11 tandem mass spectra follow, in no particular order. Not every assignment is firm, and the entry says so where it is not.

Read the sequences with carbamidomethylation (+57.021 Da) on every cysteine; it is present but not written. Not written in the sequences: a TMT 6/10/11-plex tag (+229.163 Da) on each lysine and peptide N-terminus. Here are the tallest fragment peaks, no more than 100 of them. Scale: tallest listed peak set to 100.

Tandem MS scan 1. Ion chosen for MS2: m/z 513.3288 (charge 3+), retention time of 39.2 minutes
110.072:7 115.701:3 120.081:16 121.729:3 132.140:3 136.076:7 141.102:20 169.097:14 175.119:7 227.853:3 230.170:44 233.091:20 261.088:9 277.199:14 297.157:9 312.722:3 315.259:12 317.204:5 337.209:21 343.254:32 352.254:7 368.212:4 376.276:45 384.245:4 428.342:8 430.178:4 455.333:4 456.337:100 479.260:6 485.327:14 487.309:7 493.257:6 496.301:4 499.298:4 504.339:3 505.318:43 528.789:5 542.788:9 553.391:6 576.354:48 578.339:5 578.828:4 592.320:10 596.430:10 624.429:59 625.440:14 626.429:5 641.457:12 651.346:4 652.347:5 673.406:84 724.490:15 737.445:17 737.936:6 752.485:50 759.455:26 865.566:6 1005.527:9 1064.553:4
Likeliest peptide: LLPAQLPAEK
Estimated confidence: 99%
Calculated monoisotopic mass: 1536.9645 Da; Mass error: +0.0 ppm; Protein's organism: Homo sapiens; Order not shown by the fragments: none
Assigned peaks: 376.276 y1 | 505.318 y2 | 576.354 y3 | 673.406 y4 | 337.209 y4++ | 343.254 b1 | 456.337 b2 | 553.391 b3 | 624.429 b4 | 752.485 b5 | 865.566 b6 | 487.309 y2-H2O | 315.259 a1 | 428.342 a2 | 596.430 a4 | 724.490 a5 | 141.102 int PA-CO | 169.097 int PA | 297.157 int PAQ | 230.170 whole tag

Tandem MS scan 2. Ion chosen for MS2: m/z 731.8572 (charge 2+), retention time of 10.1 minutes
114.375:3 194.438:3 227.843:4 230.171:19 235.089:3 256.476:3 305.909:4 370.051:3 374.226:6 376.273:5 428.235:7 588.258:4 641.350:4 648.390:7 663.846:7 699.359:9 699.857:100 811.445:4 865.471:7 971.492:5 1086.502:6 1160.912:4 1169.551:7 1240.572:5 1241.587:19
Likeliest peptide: M[+15.9949]DCYSGQK
Estimated confidence: 90%
Calculated monoisotopic mass: 1461.6998 Da; Mass error: +0.0 ppm; Protein's organism: Homo sapiens; Order not shown by the fragments: D2-C3, S5-Q7
Assigned peaks: 376.273 y1 | 648.390 y4 | 811.445 y5 | 1086.502 y7 | 428.235 b2-CH4SO | 588.258 b3-CH4SO | 699.857 prec-CH4SO++

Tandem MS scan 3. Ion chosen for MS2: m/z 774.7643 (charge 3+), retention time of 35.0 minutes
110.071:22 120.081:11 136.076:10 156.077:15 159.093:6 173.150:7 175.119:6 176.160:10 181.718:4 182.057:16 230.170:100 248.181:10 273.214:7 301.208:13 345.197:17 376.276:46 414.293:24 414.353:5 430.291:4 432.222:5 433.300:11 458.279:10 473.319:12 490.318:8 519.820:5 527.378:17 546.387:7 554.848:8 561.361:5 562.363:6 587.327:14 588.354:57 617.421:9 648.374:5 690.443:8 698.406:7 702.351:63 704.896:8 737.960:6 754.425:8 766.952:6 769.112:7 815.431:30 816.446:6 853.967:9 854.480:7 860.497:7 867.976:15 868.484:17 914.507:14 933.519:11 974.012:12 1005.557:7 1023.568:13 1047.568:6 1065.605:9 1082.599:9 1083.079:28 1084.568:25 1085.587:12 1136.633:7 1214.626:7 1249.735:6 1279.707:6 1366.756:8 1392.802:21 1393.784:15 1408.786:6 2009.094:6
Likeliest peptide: DLEDIVGGGEYKPDK
Estimated confidence: 99%
Calculated monoisotopic mass: 2321.2723 Da; Mass error: -0.5 ppm; Protein's organism: Homo sapiens; Order not shown by the fragments: P13-D14
Assigned peaks: 376.276 y1 | 588.354 y3 | 473.319 y4++ | 554.848 y5++ | 1408.786 y9 | 704.896 y9++ | 754.425 y10++ | 868.484 y12++ | 345.197 b1 | 458.279 b2 | 587.327 b3 | 702.351 b4 | 815.431 b5 | 914.507 b6 | 1085.587 b9 | 1214.626 b10 | 867.976 b12++ | 974.012 b14++ | 430.291 a2 | 136.076 Imm-Y | 230.170 whole tag

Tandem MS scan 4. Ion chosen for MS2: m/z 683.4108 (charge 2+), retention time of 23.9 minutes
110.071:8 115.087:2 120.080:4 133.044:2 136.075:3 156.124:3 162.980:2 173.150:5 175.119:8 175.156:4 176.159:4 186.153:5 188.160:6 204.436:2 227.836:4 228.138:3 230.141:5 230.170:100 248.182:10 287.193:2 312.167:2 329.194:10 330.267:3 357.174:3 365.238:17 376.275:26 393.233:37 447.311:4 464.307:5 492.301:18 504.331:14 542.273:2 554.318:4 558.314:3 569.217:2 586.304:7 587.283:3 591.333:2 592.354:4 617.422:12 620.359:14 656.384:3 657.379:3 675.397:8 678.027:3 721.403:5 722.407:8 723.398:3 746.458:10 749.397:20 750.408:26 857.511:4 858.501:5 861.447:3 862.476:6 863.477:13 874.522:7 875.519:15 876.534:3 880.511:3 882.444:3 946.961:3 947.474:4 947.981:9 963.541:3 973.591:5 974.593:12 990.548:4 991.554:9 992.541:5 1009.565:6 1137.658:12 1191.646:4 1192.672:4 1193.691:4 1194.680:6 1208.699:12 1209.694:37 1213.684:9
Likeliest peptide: YVQELQK
Estimated confidence: 99%
Calculated monoisotopic mass: 1364.8069 Da; Mass error: +0.1 ppm; Order not shown by the fragments: none
Assigned peaks: 376.275 y1 | 504.331 y2 | 617.422 y3 | 746.458 y4 | 874.522 y5 | 973.591 y6 | 393.233 b1 | 492.301 b2 | 620.359 b3 | 749.397 b4 | 862.476 b5 | 990.548 b6 | 365.238 a1 | 464.307 a2 | 592.354 a3 | 721.403 a4 | 357.174 int VQE | 136.075 Imm-Y | 230.170 whole tag

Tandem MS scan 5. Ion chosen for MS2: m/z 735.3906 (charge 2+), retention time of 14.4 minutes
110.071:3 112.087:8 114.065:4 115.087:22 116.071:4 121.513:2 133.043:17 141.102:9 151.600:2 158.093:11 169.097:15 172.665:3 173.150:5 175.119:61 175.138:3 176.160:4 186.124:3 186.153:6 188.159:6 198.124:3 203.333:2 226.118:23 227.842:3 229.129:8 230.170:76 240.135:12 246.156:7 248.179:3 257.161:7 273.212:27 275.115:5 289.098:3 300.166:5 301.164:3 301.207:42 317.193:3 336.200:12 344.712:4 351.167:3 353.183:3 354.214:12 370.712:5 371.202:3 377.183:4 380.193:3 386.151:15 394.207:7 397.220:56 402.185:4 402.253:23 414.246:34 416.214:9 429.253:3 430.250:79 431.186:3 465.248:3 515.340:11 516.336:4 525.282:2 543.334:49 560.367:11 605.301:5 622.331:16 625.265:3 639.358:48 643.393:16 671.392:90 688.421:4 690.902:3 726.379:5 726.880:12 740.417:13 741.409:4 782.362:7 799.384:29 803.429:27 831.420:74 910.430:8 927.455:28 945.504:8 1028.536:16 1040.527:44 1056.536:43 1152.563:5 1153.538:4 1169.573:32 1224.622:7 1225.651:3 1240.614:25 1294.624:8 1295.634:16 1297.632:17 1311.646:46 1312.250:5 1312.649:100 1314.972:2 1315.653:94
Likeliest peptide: AELQCPQPAAR
Estimated confidence: 99%
Calculated monoisotopic mass: 1468.7659 Da; Mass error: +0.5 ppm; Protein's organism: Homo sapiens; Order not shown by the fragments: P6-Q7
Assigned peaks: 175.119 y1 | 246.156 y2 | 317.193 y3 | 414.246 y4 | 639.358 y6 | 799.384 y7 | 1040.527 y9 | 1169.573 y10 | 301.207 b1 | 430.250 b2 | 543.334 b3 | 671.392 b4 | 831.420 b5 | 1056.536 b7 | 1224.622 b9 | 158.093 y1-NH3 | 229.129 y2-NH3 | 300.166 y3-NH3 | 397.220 y4-NH3 | 525.282 y5-NH3 | 622.331 y6-NH3 | 782.362 y7-NH3 | 273.212 a1 | 402.253 a2 | 515.340 a3 | 643.393 a4 | 803.429 a5 | 1028.536 a7 | 726.379 prec-H2O++ | 726.880 prec-NH3++ | 141.102 int PA-CO | 169.097 int PA | 198.124 int PQ-CO | 226.118 int PQ | 240.135 int PAA | 289.098 int QC | 386.151 int QCP | 394.207 int PQPA | 465.248 int PQPAA | 112.087 Imm-R-NH3 | 133.043 Imm-C(cam) | 230.170 whole tag

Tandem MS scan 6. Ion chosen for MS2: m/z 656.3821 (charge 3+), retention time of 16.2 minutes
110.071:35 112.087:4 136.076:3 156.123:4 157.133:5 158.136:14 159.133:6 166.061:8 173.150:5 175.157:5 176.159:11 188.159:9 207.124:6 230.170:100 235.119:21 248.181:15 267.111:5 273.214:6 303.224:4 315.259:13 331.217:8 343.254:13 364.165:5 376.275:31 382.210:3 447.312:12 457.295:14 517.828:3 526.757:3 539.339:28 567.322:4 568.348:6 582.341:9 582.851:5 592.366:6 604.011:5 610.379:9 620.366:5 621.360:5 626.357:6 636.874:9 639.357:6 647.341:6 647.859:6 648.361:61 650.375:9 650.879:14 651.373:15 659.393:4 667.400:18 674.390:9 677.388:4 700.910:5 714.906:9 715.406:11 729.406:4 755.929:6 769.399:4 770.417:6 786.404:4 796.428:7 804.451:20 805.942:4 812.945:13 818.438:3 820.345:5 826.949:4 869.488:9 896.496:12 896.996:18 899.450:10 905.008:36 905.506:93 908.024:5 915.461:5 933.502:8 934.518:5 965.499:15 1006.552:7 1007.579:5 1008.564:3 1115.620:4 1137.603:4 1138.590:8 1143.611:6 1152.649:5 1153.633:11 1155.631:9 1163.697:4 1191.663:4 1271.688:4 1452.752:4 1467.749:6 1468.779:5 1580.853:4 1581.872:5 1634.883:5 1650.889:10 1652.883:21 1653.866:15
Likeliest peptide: LNYGKEHQYK
Estimated confidence: 99%
Calculated monoisotopic mass: 1966.1245 Da; Mass error: -0.0 ppm; Protein's organism: Homo sapiens; Order not shown by the fragments: none
Assigned peaks: 376.275 y1 | 539.339 y2 | 667.400 y3 | 804.451 y4 | 933.502 y5 | 674.390 y7++ | 755.929 y8++ | 812.945 y9++ | 343.254 b1 | 457.295 b2 | 620.366 b3 | 677.388 b4 | 517.828 b5++ | 1163.697 b6 | 582.341 b6++ | 650.879 b7++ | 714.906 b8++ | 796.428 b9++ | 636.874 y6-H2O++ | 315.259 a1 | 592.366 a3 | 650.375 prec-H2O+++ | 110.071 Imm-H | 136.076 Imm-Y | 230.170 whole tag | 715.406 b8++ iso1

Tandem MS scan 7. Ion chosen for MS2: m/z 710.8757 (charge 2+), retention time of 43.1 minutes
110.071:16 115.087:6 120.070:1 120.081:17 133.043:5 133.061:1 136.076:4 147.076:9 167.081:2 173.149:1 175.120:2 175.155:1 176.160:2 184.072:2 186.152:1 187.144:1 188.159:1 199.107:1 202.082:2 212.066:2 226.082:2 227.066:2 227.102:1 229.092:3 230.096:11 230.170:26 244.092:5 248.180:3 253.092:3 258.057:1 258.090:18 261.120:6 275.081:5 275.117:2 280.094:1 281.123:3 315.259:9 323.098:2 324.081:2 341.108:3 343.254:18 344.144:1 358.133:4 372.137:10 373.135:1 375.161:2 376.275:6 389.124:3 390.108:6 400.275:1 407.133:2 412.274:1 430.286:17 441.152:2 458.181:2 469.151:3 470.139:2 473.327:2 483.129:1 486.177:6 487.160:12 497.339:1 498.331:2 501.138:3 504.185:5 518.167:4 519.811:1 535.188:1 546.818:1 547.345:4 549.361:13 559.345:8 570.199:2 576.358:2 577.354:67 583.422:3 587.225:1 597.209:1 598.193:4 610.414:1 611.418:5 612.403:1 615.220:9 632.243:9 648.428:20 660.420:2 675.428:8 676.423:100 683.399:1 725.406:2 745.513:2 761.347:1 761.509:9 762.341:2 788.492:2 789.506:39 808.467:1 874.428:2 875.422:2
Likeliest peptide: ISFVIPCNNQ
Estimated confidence: 99%
Calculated monoisotopic mass: 1419.7383 Da; Mass error: -1.0 ppm; Protein's organism: Homo sapiens; Order not shown by the fragments: none
Assigned peaks: 147.076 y1 | 261.120 y2 | 375.161 y3 | 535.188 y4 | 632.243 y5 | 343.254 b1 | 430.286 b2 | 577.354 b3 | 676.423 b4 | 789.506 b5 | 244.092 y2-NH3 | 358.133 y3-NH3 | 518.167 y4-NH3 | 615.220 y5-NH3 | 412.274 b2-H2O | 559.345 b3-H2O | 315.259 a1 | 549.361 a3 | 648.428 a4 | 761.509 a5 | 229.092 int NN | 230.096 int PC-CO | 258.090 int PC | 275.081 int CN | 389.124 int CNN | 486.177 int PCNN | 120.081 Imm-F | 133.043 Imm-C(cam) | 230.170 whole tag

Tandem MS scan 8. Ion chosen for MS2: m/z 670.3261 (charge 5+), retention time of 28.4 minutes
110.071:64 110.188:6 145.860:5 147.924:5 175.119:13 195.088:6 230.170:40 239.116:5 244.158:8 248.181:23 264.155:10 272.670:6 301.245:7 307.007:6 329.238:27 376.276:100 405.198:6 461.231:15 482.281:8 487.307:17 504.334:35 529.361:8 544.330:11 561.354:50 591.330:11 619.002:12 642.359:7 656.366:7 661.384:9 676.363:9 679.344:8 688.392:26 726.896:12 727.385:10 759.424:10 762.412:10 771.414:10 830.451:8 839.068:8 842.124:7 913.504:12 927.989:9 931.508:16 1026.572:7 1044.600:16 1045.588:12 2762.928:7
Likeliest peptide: VPFDAATLHTSTAMAAQHGM[+15.9949]DDDGTGQK
Estimated confidence: 55%
Could also be: VPFDAATLHTSTAM[+15.9949]AAQHGMDDDGTGQK (35%)
Positional isomers that this scan does not fully resolve.
Protein's organism: Homo sapiens
Assigned peaks (top candidate): 376.276 y1 | 504.334 y2 | 561.354 y3 | 329.238 b1 | 688.392 b4 | 759.424 b5 | 931.508 b7 | 1044.600 b8 | 591.330 b9++ | 771.414 b13++ | 487.307 y2-NH3 | 244.158 y2-NH3++ | 544.330 y3-NH3 | 272.670 y3-NH3++ | 913.504 b7-H2O | 1026.572 b8-H2O | 676.363 b11-H2O++ | 762.412 b13-H2O++ | 301.245 a1 | 195.088 int HG | 110.071 Imm-H | 230.170 whole tag

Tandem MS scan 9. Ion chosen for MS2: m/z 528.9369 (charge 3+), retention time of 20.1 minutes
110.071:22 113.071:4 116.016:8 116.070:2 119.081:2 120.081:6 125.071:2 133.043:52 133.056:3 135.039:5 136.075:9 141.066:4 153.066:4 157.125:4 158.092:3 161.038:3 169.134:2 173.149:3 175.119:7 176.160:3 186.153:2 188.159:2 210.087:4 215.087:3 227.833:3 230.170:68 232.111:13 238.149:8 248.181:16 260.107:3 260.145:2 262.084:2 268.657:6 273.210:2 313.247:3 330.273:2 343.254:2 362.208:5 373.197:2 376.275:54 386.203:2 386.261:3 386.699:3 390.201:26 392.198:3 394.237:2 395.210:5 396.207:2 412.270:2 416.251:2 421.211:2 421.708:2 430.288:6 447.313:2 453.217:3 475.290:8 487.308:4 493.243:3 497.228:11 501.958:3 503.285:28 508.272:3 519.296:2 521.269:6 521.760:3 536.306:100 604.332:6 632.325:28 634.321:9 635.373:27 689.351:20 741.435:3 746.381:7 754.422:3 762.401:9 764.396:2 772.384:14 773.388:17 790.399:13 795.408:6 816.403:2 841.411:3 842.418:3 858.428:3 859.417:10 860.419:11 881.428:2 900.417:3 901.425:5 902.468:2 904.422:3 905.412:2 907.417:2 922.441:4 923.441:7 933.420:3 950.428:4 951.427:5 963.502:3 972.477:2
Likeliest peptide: CIEGTCVCK
Estimated confidence: 99%
Calculated monoisotopic mass: 1583.7876 Da; Mass error: +0.8 ppm; Protein's organism: Homo sapiens; Order not shown by the fragments: none
Assigned peaks: 376.275 y1 | 536.306 y2 | 268.657 y2++ | 635.373 y3 | 795.408 y4 | 390.201 b1 | 503.285 b2 | 632.325 b3 | 689.351 b4 | 790.399 b5 | 950.428 b6 | 260.145 y2-NH3++ | 772.384 b5-H2O | 362.208 a1 | 475.290 a2 | 604.332 a3 | 762.401 a5 | 232.111 int CV-CO | 260.107 int CV | 262.084 int TC | 133.043 Imm-C(cam) | 230.170 whole tag

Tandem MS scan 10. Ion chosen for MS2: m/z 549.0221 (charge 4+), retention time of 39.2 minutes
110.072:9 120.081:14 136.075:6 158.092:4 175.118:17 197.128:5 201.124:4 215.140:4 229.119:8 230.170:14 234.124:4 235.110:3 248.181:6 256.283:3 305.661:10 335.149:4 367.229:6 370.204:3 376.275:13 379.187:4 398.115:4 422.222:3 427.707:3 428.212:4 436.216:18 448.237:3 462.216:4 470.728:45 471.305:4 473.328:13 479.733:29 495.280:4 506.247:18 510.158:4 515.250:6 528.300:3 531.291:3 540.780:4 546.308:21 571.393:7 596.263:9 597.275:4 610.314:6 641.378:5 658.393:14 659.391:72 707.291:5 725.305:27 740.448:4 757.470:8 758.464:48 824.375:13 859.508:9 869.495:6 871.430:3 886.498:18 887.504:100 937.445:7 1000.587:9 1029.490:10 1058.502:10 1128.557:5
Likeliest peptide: HQDFNSAVQLVENFCR
Estimated confidence: 99%
Calculated monoisotopic mass: 2192.0636 Da; Mass error: -1.9 ppm; Protein's organism: Homo sapiens; Order not shown by the fragments: F4-N5, N13-F14
Assigned peaks: 175.118 y1 | 335.149 y2 | 596.263 y4 | 725.305 y5 | 824.375 y6 | 937.445 y7 | 367.229 b1 | 495.280 b2 | 610.314 b3 | 305.661 b3++ | 871.430 b5 | 436.216 b5++ | 479.733 b6++ | 1029.490 b7 | 515.250 b7++ | 1128.557 b8 | 158.092 y1-NH3 | 707.291 y5-H2O | 427.707 b5-NH3++ | 470.728 b6-H2O++ | 506.247 b7-H2O++ | 110.072 Imm-H | 120.081 Imm-F | 230.170 whole tag | 428.212 b5-NH3++ iso1

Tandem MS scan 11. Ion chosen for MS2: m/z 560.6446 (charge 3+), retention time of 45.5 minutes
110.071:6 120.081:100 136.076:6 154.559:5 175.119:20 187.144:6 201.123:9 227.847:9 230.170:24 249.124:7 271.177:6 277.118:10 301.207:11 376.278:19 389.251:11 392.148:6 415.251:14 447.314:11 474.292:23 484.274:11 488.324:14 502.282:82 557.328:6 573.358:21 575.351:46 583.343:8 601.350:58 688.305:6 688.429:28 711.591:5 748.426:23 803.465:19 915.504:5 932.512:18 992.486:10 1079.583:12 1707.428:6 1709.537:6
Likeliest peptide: ANSVFEDLSVTLR
Estimated confidence: 99%
Calculated monoisotopic mass: 1678.9093 Da; Mass error: +1.6 ppm; Protein's organism: Homo sapiens; Order not shown by the fragments: T11-L12
Assigned peaks: 175.119 y1 | 389.251 y3 | 488.324 y4 | 575.351 y5 | 688.429 y6 | 803.465 y7 | 932.512 y8 | 1079.583 y9 | 301.207 b1 | 415.251 b2 | 502.282 b3 | 601.350 b4 | 748.426 b5 | 992.486 b7 | 271.177 y2-NH3 | 484.274 b3-H2O | 583.343 b4-H2O | 474.292 a3 | 573.358 a4 | 201.123 int LS | 249.124 int FE-CO | 277.118 int FE | 392.148 int FED | 120.081 Imm-F | 230.170 whole tag

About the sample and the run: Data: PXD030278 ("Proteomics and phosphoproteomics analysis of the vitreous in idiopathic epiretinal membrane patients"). The analysed material came from Homo sapiens. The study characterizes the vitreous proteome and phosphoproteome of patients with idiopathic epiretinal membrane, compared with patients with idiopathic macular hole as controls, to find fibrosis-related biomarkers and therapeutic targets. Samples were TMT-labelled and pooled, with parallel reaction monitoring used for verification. Conditions of this sample: material: vitreous humor. Proteolytic enzyme: trypsin. Data were collected with HCD fragmentation on Orbitrap Exploris 480.